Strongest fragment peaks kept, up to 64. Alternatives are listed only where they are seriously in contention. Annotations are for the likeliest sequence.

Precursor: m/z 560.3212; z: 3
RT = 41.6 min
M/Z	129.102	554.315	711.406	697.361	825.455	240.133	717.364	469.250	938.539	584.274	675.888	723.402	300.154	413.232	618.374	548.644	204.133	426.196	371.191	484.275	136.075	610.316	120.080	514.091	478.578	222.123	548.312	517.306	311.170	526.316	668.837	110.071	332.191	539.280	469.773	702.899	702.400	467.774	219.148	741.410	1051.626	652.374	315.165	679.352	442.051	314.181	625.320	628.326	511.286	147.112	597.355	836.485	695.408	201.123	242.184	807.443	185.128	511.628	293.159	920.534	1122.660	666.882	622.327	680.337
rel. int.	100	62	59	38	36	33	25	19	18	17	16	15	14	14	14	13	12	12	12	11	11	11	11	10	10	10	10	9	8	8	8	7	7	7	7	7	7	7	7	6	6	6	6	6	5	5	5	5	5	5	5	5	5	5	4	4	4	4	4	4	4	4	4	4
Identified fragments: 147.112 is y1, 204.133 is y2, 332.191 is y3, 469.250 is y4, 584.274 is y5, 697.361 is y6, 825.455 is y7, 413.232 is y7 2+, 938.539 is y8, 469.773 is y8 2+, 1051.626 is y9, 526.316 is y9 2+, 1122.660 is y10, 618.374 is y11 2+, 675.888 is y12 2+, 711.406 is y13 2+, 628.326 is b6, 741.410 is b7, 129.102 is y1-H2O, 314.181 is y3-H2O, 315.165 is y3-NH3, 679.352 is y6-H2O, 680.337 is y6-NH3, 807.443 is y7-H2O, 920.534 is y8-H2O, 517.306 is y9-H2O 2+, 666.882 is y12-H2O 2+, 702.400 is y13-H2O 2+, 702.899 is y13-NH3 2+, 240.133 is b2-H2O, 311.170 is b3-H2O, 426.196 is b4-H2O, 539.280 is b5-H2O, 610.316 is b6-H2O, 723.402 is b7-H2O, 836.485 is b8-H2O, 554.315 is prec-H2O 3+, 185.128 is IA internal, 242.184 is IK internal, 300.154 is ADI internal, 371.191 is ADIA internal, 110.071 is imm(H)
Sequence: EKADIALIKIDHQGK [confident]
Theoretical neutral mass: 1677.9414 Da
Explained intensity: 78%
Taxon: Homo sapiens
Order taken from the database: E1-K2

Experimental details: Organism(s): Homo sapiens. Conditions of this sample: material: tumor tissue; clinical group: clear cell renal cell carcinoma; extract: HLA class II peptides (Tü39 and L243 immunoprecipitation). There was no protease digestion in this experiment. These are HCD spectra acquired on LTQ Orbitrap.